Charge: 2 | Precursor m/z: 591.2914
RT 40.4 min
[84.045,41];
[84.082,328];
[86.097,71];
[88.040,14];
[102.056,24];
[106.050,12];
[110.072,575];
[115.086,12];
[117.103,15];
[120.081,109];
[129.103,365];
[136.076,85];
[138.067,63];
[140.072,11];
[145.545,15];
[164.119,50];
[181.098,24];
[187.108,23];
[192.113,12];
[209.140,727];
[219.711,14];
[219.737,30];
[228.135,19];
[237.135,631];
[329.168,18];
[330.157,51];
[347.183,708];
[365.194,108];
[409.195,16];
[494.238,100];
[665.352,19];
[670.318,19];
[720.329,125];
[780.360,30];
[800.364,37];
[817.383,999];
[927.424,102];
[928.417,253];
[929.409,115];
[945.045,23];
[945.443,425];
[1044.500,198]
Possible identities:
#1 HVQPPEGRDF (0.99)
Molecular formula: C52H76N16O16
Calculated monoisotopic mass: 1180.5625 Da
Precursor mass error: +4.8 ppm
Explained intensity: 79%
Backbone bonds with an ion: 5 of 9
From protein: PIN2/TERF1-interacting telomerase inhibitor 1 (PINX1, Q96BK5)
Protein positions: 280-289
Measured neutral mass: 1180.568 Da
Order not fixed by the main ion series: P5-E6, G7-F10
Fragment ions:
[84.045,41] = imm(E-H2O);
[84.082,328] = ?;
[86.097,71] = ?;
[88.040,14] = imm(D);
[102.056,24] = imm(E);
[106.050,12] = ?;
[110.072,575] = imm(H);
[115.086,12] = ?;
[117.103,15] = ?;
[120.081,109] = imm(F);
[129.103,365] = ?;
[136.076,85] = ?;
[138.067,63] = ?;
[140.072,11] = ?;
[145.545,15] = ?;
[164.119,50] = ?;
[181.098,24] = ?;
[187.108,23] = ?;
[192.113,12] = ?;
[209.140,727] = a2;
[219.711,14] = ?;
[219.737,30] = ?;
[228.135,19] = internal VQ;
[237.135,631] = b2;
[329.168,18] = ?;
[330.157,51] = ?;
[347.183,708] = b3-H2O;
[365.194,108] = b3;
[409.195,16] = y7++;
[494.238,100] = y4;
[665.352,19] = ?;
[670.318,19] = ?;
[720.329,125] = y6;
[780.360,30] = ?;
[800.364,37] = y7-NH3;
[817.383,999] = y7;
[927.424,102] = y8-H2O;
[928.417,253] = y8-NH3;
[929.409,115] = ?;
[945.045,23] = ?;
[945.443,425] = y8;
[1044.500,198] = y9

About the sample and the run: Sample origin: Homo sapiens. Recorded for this sample: extract: MHC class I immunoprecipitated peptides. Protease: none. What were the spectra measured on? orbitrap.